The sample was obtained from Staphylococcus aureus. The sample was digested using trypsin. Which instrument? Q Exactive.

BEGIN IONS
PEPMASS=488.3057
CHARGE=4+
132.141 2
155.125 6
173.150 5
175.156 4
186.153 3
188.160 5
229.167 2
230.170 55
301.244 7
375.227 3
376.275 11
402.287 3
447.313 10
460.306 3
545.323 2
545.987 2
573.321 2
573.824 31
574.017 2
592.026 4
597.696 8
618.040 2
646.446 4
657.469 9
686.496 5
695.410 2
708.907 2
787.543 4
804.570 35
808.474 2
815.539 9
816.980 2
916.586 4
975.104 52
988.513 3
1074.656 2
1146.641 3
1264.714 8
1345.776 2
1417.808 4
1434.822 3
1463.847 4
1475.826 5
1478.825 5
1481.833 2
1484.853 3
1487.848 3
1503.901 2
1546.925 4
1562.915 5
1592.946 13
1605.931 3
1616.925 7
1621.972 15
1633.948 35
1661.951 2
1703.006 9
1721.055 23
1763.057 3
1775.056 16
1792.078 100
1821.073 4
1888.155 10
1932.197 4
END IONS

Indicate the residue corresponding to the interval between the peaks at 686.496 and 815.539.
It works out to 129.043, which fits glutamate (E) (residue mass 129.043).

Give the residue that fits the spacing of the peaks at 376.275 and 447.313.
The interval measures 71.038 and matches alanine (A), residue mass 71.037.

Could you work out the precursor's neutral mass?
It comes to 1949.194 Da, via (m/z − 1.00728) × 4.

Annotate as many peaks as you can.
tag ion at 230.170, a1+ at 301.244, y1+ at 376.275, y2+ at 447.313, y4++ at 460.306, b6++ at 573.824, b2+ at 686.496, a3+ at 787.543, y3+ at 804.570, b3+ at 815.539, b6+ at 1146.641, y7+ at 1264.714, b7+ at 1503.901, y8+ at 1621.972

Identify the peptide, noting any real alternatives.
  (tmt)-VK(tmt)EESDK(tmt)AK(tmt) 0.99

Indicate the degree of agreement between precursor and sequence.
Calc. m/z 488.3065, error -1.6 ppm.